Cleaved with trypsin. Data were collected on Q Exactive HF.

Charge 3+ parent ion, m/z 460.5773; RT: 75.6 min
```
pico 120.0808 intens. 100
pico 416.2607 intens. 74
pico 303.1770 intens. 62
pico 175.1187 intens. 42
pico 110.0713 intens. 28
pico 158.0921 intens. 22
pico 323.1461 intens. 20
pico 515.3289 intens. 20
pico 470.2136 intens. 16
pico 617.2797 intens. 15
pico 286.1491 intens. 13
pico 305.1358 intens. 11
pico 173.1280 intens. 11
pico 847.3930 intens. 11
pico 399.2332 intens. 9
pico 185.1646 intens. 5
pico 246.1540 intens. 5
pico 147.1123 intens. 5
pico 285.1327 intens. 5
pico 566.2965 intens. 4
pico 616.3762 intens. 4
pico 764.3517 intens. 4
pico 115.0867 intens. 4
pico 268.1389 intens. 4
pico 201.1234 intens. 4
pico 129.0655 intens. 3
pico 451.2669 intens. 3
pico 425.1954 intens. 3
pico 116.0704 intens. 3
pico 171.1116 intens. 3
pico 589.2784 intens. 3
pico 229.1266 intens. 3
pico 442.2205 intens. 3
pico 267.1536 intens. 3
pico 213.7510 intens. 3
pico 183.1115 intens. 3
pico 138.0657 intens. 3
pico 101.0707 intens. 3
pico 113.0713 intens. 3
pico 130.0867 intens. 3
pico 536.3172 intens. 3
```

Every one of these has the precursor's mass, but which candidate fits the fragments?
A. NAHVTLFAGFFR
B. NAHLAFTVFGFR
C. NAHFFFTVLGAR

C. How many b and y ions match? 2 for A, 2 for B and 10 for C.

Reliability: 0.99
Peak annotations: int. GA-CO at 101.07, immonium H at 110.07, immonium F at 120.08, int. GA at 129.07, a2 at 158.09, int. LG at 171.11, int. TV-CO at 173.13, y1 at 175.12, int. TV-H2O at 183.11, int. TV at 201.12, y2-NH3 at 229.13, y2 at 246.15, int. HF at 285.13, y3-NH3 at 286.15, y3 at 303.18, b3-H2O at 305.14, b3 at 323.15, y4-NH3 at 399.23, y4 at 416.26, a4 at 442.22, b4 at 470.21, y5 at 515.33, y6 at 616.38, b5 at 617.28, b6 at 764.35, b7-H2O at 847.39